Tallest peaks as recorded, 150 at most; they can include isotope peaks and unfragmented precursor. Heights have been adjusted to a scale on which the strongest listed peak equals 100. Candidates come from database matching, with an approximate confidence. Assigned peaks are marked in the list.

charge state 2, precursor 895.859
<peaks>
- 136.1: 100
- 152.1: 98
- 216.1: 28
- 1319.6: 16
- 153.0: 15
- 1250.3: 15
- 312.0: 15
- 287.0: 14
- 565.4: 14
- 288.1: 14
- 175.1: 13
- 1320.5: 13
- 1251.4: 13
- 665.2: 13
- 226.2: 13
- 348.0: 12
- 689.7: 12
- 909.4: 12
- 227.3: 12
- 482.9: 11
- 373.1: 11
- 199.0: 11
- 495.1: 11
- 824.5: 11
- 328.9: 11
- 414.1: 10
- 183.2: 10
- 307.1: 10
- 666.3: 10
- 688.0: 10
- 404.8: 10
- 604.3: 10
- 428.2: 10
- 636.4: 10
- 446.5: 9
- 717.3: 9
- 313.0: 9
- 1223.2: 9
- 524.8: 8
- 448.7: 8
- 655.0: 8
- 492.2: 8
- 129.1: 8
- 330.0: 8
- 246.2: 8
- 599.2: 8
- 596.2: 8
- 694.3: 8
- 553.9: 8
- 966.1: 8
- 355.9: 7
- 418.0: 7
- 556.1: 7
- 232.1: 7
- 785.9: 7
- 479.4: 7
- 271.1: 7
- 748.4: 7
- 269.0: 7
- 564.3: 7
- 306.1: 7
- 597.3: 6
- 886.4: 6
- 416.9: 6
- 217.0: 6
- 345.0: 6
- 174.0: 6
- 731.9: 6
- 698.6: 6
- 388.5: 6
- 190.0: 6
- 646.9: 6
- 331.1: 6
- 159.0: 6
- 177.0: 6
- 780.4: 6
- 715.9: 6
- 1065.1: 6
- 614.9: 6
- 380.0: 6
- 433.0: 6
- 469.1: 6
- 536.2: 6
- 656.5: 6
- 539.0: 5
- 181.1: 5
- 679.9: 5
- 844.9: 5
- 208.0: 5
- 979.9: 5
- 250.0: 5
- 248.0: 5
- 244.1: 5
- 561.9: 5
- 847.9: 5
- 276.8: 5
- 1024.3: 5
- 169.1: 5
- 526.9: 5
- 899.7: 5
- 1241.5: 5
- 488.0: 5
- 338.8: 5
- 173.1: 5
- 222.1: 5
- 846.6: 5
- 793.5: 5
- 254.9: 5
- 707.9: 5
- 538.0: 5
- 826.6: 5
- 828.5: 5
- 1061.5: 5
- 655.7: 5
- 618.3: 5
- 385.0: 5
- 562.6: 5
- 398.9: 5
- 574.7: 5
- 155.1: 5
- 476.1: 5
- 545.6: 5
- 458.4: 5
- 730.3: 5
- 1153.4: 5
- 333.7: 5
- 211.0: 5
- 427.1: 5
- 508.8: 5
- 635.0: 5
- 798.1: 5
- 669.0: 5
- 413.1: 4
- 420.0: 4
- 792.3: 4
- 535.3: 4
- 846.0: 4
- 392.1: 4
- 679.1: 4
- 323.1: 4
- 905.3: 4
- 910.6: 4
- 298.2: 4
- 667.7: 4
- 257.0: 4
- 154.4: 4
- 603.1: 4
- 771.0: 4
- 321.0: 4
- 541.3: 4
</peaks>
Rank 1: unassigned

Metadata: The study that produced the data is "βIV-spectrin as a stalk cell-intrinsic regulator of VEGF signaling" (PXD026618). Sample source (organism): Mus musculus. Cell lysates in-gel digested with trypsin or in-solution digested with sequential TiO2/Fe-NTA phosphopeptide enrichment (n=3 per group); nanoLC-ESI-MS/MS positive mode on Orbitrap Fusion Lumos; Mascot/Scaffold search, Progenesis label-free quantification. Instrument of acquisition: Orbitrap Fusion Lumos. Fragment m/z values are accurate only to about 0.5.